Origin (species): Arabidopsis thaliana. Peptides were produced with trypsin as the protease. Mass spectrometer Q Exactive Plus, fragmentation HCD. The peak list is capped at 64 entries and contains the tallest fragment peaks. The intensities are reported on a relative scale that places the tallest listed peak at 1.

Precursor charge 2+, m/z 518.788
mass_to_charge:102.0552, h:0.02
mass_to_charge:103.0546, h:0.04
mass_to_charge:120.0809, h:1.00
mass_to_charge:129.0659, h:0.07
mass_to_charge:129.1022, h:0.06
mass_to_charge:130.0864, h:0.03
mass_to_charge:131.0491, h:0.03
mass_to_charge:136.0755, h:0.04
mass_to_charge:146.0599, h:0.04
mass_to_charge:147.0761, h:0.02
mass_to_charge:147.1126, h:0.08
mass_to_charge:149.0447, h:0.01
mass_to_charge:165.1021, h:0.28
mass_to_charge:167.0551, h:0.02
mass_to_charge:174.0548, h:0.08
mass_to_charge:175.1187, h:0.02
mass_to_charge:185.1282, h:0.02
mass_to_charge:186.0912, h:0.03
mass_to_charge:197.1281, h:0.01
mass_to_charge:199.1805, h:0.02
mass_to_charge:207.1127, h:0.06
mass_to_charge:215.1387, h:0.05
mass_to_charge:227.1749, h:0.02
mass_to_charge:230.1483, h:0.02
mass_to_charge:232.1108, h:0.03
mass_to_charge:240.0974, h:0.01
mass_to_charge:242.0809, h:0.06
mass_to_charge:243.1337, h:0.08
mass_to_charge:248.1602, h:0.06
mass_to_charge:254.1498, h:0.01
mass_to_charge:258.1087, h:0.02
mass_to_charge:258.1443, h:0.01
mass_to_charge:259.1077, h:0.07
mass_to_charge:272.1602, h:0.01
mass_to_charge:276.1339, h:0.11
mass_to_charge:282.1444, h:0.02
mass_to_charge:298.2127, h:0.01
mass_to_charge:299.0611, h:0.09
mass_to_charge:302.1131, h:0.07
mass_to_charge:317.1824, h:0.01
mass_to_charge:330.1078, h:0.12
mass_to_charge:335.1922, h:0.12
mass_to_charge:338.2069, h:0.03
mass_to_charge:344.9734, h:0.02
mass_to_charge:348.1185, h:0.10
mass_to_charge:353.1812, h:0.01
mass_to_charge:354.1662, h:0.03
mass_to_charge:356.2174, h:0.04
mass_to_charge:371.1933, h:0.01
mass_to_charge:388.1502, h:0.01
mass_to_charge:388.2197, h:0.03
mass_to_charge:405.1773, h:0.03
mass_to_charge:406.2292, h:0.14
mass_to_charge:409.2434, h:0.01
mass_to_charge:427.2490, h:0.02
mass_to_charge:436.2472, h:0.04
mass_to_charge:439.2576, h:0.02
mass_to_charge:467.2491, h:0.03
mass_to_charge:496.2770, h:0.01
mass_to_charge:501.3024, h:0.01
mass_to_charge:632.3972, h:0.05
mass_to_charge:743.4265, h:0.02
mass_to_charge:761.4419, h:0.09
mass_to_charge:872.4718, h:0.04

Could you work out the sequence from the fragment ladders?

The precursor at m/z 518.788 with charge 2+ has a neutral mass of 1035.561 Da.

Take water plus a proton (19.018) as the start and read the y series from the C-terminus:
y1 147.1126: +128.0948 = K
y2 248.1602: +101.0476 = T
y3 335.1922: +87.0320 = S
y4 406.2292: +71.0370 = A
y6 632.3972: +226.1680 = maybe L/I + L/I
y7 761.4419: +129.0447 = E
Difference between MH+ and the last y ion: 275.13 = perhaps F + Q, or K + M(+15.99) (order unknown)

b series, N-terminal end first, starting from the mass of a proton (1.007):
b2 276.1339: +275.1266 = perhaps F + Q, or K + M(+15.99) (order unknown)
b3 405.1773: +129.0434 = E

The steps fix <275.1266>E<226.1680>ASTK, where a mass stands for residues that they leave open.

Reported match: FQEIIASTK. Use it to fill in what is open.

- FQ: calculated 275.127, observed 275.1266
- II: calculated 226.168, observed 226.1680
The peptide's calculated mass is 1035.560 Da.

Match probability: 99%
Fragment annotation: Imm-E (102.06), Imm-F (120.08), y1-H2O (129.10), y1-NH3 (130.09), y1 (147.11), int IA (185.13), int II-CO (199.18), int EI-CO (215.14), int II (227.17), y2-H2O (230.15), int QE-H2O (240.10), int EI (243.13), y2 (248.16), int IAS-H2O (254.15), int QE (258.11), b2-NH3 (259.11), int IAS (272.16), b2 (276.13), int IIA (298.21), y3-H2O (317.18), y3 (335.19), int EII-H2O (338.21), int QEI-H2O (353.18), int EII (356.22), int QEI (371.19), b3-NH3 (388.15), y4-H2O (388.22), b3 (405.18), y4 (406.23), y8-H2O++ (436.25), y5-H2O (501.30), y6 (632.40), y7-H2O (743.43), y7 (761.44), y8-NH3 (872.47)